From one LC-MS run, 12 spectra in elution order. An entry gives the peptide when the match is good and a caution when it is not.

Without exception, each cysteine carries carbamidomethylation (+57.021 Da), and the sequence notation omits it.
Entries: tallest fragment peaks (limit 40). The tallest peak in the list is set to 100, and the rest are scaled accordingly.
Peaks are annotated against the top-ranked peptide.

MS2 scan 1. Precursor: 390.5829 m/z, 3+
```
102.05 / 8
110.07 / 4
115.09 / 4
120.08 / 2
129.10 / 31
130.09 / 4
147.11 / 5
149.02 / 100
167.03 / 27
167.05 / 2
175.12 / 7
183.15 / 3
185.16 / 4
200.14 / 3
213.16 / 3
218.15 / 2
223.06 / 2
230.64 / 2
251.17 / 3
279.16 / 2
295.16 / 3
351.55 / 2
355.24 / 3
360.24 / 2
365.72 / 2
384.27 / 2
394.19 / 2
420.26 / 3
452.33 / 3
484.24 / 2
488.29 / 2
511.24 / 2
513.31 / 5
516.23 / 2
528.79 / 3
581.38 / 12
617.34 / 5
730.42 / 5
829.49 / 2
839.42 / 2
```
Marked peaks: E immonium 102.05, y1 175.12, y3 360.24, y6++ 365.72, y4 488.29, y5 617.34, y6 730.42, y7 829.49
Sequences that fit:
#1 KVLVIEQGKR, 0.90
Modifications: none; Molecular formula: C52H96N16O14; Error: -2.0 ppm; Precursor neutral mass: 1168.727 Da

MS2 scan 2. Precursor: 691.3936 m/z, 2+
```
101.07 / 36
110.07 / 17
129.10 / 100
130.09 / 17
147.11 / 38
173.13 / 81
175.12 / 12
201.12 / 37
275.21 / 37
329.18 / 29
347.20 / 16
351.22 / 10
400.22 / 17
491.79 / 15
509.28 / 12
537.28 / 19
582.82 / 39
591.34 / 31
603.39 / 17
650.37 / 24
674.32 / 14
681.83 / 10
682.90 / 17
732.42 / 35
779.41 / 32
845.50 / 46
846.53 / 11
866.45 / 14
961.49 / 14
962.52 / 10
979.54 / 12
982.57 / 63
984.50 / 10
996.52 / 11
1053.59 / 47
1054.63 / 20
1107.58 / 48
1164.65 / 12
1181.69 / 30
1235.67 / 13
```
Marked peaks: Q immonium 101.07, H immonium 110.07, y1-H2O 129.10, y1-NH3 130.09, y1 147.11, a2 173.13, b2 201.12, y2 275.21, b3 329.18, b4 400.22, y8++ 491.79, a5 509.28, b5 537.28, y10-NH3++ 582.82, y10++ 591.34, y5 603.39, b6 650.37, prec-NH3++ 682.90, y6 732.42, b7 779.41, y7 845.50, b8 866.45, b9-H2O 961.49, b9 979.54, y8 982.57, y9 1053.59, b10 1107.58, y10-NH3 1164.65, y10 1181.69, b11 1235.67
Sequences that fit:
#1 TVQAHLESLQKK, 0.99
Modifications: none; Molecular formula: C60H104N18O19; Error: +0.1 ppm; Precursor neutral mass: 1380.773 Da

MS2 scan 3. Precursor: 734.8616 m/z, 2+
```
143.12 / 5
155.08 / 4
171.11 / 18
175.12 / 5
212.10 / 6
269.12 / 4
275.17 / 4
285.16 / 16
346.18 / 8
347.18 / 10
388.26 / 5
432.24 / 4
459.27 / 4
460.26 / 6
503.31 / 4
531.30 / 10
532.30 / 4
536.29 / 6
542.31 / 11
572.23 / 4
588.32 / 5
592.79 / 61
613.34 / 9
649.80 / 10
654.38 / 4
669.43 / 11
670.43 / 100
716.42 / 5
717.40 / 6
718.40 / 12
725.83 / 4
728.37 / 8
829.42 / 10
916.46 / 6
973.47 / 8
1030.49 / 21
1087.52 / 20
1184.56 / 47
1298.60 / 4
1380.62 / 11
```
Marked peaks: a2 143.12, PG internal 155.08, b2 171.11, y1 175.12, NP internal 212.10, NPG internal 269.12, b3 285.16, y6 542.31, y14++ 592.79, y7 613.34, y15++ 649.80, y8 728.37, y9 829.42, y10 916.46, y11 973.47, y12 1030.49, y13 1087.52, y14 1184.56, y15 1298.60
Sequences that fit:
#1 VANPGGGSTDAGGGPVR, 0.99
Modifications: none; Molecular formula: C59H97N21O23; Error: +1.4 ppm; Precursor neutral mass: 1467.709 Da

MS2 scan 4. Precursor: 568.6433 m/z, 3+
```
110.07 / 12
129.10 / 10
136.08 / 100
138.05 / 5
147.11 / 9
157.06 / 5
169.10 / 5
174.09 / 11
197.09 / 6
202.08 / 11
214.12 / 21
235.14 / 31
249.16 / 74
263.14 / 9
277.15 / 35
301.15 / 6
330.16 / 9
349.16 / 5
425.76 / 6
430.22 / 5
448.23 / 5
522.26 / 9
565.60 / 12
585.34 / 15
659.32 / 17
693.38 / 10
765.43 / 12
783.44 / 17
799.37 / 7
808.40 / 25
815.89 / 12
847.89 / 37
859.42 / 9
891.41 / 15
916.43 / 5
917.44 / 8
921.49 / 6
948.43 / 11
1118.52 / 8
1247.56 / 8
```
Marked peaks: y1-H2O 129.10, y1 147.11, b5 585.34, y7 693.38, b7-H2O 765.43, b7 783.44, y8 808.40, y9 921.49
Sequences that fit:
#1 VREISPTIDSSTGTIK, 0.90
Modifications: none; Molecular formula: C72H126N20O27; Error: -1.2 ppm; Precursor neutral mass: 1702.908 Da
Looks chimeric with: IYVNSPGGHVESGDSIHDM(+15.99)IK, charge 4, m/z 568.52; its peaks: b2 277.15, y4 522.26, y5 659.32, y10 1118.52, y11 1247.56

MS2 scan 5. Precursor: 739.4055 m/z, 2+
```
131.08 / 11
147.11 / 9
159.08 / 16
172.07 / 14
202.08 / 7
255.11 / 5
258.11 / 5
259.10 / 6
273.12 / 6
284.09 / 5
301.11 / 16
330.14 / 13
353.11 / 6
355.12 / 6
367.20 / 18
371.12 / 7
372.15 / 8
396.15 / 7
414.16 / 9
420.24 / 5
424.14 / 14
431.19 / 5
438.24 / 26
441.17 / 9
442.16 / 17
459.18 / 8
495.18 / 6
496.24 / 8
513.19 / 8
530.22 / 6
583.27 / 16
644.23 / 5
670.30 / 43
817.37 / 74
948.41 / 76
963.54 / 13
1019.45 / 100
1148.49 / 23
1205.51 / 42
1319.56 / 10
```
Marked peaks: y1 147.11, y4-H2O 420.24, y4 438.24, y10 963.54
Sequences that fit:
#1 LGSTGVGNGIAIPHGK, 0.60
#2 another sequence or form, 0.40
Precursor neutral mass: 1476.796 Da
Looks chimeric with: ASNGEAMFSSEGYK, charge 2, m/z 739.32; its peaks: b2 159.08, b3 273.12, b4 330.14, y3 367.20, b5 459.18, b6 530.22, y5 583.27, y6 670.30, y7 817.37, y8 948.41, y9 1019.45, y10 1148.49, y11 1205.51, y12 1319.56

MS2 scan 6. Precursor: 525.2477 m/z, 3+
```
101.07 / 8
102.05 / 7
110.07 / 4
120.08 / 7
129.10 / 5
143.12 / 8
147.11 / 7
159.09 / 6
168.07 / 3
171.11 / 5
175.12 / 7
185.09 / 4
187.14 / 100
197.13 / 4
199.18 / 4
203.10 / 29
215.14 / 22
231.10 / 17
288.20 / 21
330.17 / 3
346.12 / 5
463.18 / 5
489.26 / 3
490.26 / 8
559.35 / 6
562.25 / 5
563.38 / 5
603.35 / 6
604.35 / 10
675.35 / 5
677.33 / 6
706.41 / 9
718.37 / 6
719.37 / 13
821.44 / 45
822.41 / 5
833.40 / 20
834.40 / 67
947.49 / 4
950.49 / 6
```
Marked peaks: E immonium 102.05, H immonium 110.07, F immonium 120.08, y1-H2O 129.10, a2 143.12, y1 147.11, W immonium 159.09, b2 171.11, y4 489.26, y5 675.35
Sequences that fit:
#1 VAEHFDAEWNLDK, 0.90
Modifications: none; Molecular formula: C71H100N18O23; Error: +0.3 ppm; Precursor neutral mass: 1572.721 Da
Looks chimeric with: TLDDLSDIR, charge 2, m/z 524.27; its peaks: y1 175.12, b2 215.14, y2 288.20, b3 330.17, y4 490.26, y5 603.35, y6 718.37, y7 833.40

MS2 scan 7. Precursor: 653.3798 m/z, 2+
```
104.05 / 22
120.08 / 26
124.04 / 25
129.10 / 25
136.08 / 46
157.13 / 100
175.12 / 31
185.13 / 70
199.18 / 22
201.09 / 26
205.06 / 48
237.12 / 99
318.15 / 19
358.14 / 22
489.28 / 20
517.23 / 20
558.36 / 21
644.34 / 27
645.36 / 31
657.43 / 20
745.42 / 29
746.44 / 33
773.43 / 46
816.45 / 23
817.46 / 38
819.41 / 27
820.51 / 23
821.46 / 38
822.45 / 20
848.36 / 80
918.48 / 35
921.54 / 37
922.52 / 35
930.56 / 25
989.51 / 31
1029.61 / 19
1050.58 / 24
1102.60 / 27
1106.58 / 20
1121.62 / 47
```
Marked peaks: y1-H2O 129.10, Y immonium 136.08, a2 157.13, b2 185.13, y6 558.36, y7 657.43, y9 921.54, y10 1050.58, y11 1121.62
Sequences that fit:
#1 AIAETYVAGVALK, 0.90
Modifications: none; Molecular formula: C60H100N14O18; Error: +8.5 ppm; Precursor neutral mass: 1304.745 Da

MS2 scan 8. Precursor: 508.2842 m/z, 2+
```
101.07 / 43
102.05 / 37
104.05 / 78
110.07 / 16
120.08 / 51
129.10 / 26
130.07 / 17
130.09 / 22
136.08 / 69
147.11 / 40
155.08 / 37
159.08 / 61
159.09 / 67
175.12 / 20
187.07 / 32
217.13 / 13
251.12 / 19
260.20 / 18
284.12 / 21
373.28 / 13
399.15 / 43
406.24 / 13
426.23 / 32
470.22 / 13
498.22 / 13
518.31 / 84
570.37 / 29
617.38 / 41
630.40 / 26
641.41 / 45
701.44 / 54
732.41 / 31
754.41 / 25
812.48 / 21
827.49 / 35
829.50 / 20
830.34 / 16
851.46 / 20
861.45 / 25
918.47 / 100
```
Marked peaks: Q immonium 101.07, y1-H2O 129.10, y1-NH3 130.09, y1 147.11, a2 159.08, W immonium 159.09, b2 187.07, y2 260.20, y3 373.28, y5 630.40, y6 701.44, y7-NH3 812.48, y7 829.50
Sequences that fit:
#1 DAQAAWLLK, 0.99
Modifications: none; Molecular formula: C47H74N12O13; Error: +4.0 ppm; Precursor neutral mass: 1014.554 Da

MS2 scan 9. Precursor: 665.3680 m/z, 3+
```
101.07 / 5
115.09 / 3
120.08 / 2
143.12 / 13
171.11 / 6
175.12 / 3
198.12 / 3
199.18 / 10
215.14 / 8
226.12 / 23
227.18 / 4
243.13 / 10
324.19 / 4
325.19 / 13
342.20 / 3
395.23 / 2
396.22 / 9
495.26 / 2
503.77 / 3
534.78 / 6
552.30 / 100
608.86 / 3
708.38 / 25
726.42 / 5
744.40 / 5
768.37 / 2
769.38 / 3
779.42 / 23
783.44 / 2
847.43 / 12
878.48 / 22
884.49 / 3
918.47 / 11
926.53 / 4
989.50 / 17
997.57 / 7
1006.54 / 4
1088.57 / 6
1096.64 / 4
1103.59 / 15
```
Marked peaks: Q immonium 101.07, a2 143.12, b2 171.11, y6 726.42, y8 926.53, y9 997.57, y10 1096.64
Sequences that fit:
#1 GIQEQQTLVASISLEHLK, 0.90
Modifications: none; Molecular formula: C87H148N24O29; Error: -1.1 ppm; From protein: Polysaccharide chain length determinant N-terminal domain-containing protein (RL0810A, Q7WYS1); Residues: 147-164; Protein's organism: Rhizobium johnstonii; Precursor neutral mass: 1993.082 Da
Looks chimeric with: ELVAAGDWAGITK, charge 2, m/z 665.85; its peaks: b2 243.13, b3 342.20, y8 847.43, y9 918.47, y10 989.50, y11 1088.57

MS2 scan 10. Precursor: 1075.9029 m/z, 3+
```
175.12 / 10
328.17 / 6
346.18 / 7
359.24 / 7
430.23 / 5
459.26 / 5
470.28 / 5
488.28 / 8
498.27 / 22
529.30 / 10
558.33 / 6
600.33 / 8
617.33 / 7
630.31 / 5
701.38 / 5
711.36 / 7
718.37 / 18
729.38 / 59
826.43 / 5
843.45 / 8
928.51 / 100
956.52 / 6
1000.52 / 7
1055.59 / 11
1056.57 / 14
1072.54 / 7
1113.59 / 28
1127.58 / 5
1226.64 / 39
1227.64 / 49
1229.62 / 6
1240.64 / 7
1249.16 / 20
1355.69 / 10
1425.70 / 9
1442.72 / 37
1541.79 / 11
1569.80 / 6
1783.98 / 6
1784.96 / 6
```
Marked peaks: y1 175.12, PFT-H2O internal 328.17, PFT internal 346.18, y3 359.24, b4 430.23, PFTL internal 459.26, y4-H2O 470.28, y4 488.28, PPFGV internal 498.27, b5 529.30, PFTLV internal 558.33, b6 600.33, y5 617.33, a7 701.38, y6 718.37, b7 729.38, b8 826.43, y8 928.51, y18++ 1000.52, y9 1056.57, y10 1113.59, b11 1127.58, b12 1226.64, y11 1227.64, y23-NH3++ 1240.64, y23++ 1249.16, y12 1355.69, y13-NH3 1425.70, y13 1442.72, y14 1541.79
Sequences that fit:
#1 SKDVVAEPPFGVPFTLVSQNGQPITEEALR, 0.99
Modifications: none; Molecular formula: C145H229N37O46; Error: +4.7 ppm; Precursor neutral mass: 3224.687 Da

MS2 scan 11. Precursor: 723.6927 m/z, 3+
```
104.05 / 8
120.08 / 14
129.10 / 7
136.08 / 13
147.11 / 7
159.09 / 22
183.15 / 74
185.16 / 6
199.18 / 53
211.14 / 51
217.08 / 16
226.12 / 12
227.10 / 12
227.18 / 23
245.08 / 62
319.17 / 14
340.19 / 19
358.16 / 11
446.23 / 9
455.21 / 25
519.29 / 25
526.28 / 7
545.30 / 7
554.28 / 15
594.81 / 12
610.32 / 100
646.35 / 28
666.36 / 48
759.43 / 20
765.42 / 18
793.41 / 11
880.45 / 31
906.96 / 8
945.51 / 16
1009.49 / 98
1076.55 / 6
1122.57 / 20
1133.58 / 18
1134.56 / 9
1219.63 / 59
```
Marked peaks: M immonium 104.05, y1-H2O 129.10, y1 147.11, W immonium 159.09, a2 217.08, b2 245.08, b3 358.16, y4 446.23, b4 455.21, y5 545.30, y6 646.35, y7 759.43, y14++ 793.41, y8 945.51, y9 1076.55, y10 1133.58
Sequences that fit:
#1 DEIPEPQNLGMWLTVNGQK, 0.99
Modifications: none; Molecular formula: C95H149N25O31S; Error: -0.4 ppm; Precursor neutral mass: 2168.056 Da

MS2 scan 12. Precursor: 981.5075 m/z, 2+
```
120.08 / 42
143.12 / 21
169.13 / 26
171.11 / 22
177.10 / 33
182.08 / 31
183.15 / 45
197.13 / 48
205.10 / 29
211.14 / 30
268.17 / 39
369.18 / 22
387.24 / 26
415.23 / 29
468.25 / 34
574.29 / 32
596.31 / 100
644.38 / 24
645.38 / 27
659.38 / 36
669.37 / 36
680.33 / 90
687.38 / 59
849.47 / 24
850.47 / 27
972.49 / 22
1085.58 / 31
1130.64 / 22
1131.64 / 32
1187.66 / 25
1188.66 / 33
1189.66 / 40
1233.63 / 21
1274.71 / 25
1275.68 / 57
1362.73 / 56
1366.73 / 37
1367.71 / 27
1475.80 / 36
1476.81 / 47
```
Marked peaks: F immonium 120.08, b2-H2O 197.13, y9 972.49, y10 1085.58
Sequences that fit:
#1 TLSEVEAFLDAPLAWSGR, 0.60
#2 another sequence or form, 0.40
Precursor neutral mass: 1961.000 Da

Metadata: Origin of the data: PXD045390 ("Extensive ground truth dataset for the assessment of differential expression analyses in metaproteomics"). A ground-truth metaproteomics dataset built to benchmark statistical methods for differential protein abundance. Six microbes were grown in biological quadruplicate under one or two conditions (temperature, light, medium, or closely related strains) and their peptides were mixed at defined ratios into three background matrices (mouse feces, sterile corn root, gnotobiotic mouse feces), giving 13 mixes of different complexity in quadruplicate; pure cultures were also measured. Proteins were digested with trypsin. Fragmentation was carried out by HCD, with Orbitrap Exploris 480 as the instrument.